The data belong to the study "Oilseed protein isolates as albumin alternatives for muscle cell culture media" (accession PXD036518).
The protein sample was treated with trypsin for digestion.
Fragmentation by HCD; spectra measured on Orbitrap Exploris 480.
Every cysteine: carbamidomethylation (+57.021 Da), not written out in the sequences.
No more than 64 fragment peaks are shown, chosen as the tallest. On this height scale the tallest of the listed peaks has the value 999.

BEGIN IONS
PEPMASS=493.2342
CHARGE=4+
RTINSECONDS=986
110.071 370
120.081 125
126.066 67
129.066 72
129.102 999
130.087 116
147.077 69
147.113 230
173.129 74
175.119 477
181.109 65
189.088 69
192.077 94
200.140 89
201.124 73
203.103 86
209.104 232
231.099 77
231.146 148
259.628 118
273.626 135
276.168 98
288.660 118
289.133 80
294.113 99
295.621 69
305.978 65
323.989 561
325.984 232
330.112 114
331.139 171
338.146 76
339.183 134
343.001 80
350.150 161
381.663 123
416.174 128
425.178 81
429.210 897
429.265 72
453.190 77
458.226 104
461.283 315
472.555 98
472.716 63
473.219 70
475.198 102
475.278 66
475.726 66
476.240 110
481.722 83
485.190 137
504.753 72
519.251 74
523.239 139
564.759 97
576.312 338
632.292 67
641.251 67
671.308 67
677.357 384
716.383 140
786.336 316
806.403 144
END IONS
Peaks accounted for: 175.119 = y_1; 276.168 = y_2; 461.283 = y_4; 231.146 = y_4 2+; 576.312 = y_5; 288.660 = y_5 2+; 677.357 = y_6; 339.183 = y_6 2+; 806.403 = y_7; 504.753 = y_9 2+; 209.104 = b_2; 338.146 = b_3; 273.626 = b_5 2+; 331.139 = b_6 2+; 381.663 = b_7 2+; 425.178 = b_8 2+; 481.722 = b_9 2+; 416.174 = b_8-H2O 2+; 472.716 = b_9-H2O 2+; 523.239 = b_10-H2O 2+; 181.109 = a_2; 110.071 = Imm-H; 473.219 = b_9-H2O 2+ isotope
Likeliest peptide: AHEAHDTSLTTETN[+0.9840]GKTR (very strong)
Mods: deamidation on N14 | Formula: C79H128N26O33 | Theoretical neutral mass: 1968.9137 Da | Share of listed intensity explained: 38% | Cleavages seen: 13 of 17 | Measured neutral mass: 1968.908 Da | Stretches of unproven order: A1-H2, A4-H5, G15-K16